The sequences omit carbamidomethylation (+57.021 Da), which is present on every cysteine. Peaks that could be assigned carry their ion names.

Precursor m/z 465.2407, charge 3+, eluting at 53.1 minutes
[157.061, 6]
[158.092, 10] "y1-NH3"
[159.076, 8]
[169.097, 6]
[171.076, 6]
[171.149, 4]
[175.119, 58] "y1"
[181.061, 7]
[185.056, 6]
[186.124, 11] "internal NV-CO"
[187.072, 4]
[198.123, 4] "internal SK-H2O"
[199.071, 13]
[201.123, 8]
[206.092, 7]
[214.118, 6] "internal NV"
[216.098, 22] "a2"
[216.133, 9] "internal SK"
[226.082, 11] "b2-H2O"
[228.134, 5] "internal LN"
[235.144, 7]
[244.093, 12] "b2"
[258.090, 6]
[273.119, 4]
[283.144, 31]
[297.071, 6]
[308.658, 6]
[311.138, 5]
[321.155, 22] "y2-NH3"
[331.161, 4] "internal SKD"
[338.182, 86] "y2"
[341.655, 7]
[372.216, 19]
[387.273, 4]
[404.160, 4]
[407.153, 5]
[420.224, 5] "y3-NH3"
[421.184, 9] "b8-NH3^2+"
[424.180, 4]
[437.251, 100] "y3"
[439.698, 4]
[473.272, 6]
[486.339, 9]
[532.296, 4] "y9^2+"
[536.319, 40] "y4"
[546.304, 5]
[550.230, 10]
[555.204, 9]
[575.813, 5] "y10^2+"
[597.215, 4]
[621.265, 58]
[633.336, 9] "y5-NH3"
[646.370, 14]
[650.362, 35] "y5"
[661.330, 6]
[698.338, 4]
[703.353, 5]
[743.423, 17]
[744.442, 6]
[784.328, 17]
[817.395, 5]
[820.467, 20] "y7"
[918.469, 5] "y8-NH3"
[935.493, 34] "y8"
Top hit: NESKDGLNVVYR
Conf.: very strong, 99%
Lower-ranked matches: none
Calculated monoisotopic mass: 1392.6997 Da
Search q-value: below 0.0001
Protein: Ribosome hibernation promoting factor (hpf, Q5LWN3)
Residues: 165-176
Protein's organism: Ruegeria pomeroyi

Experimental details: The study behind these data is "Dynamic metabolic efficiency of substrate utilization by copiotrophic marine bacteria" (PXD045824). Species listed for the study: Alteromonas macleodii and Ruegeria pomeroyi DSS-3. Experimental condition: strain: DSS-3; material: cells; medium: glucose + acetate. Proteolysis was carried out with trypsin. The spectra were recorded on Orbitrap Fusion.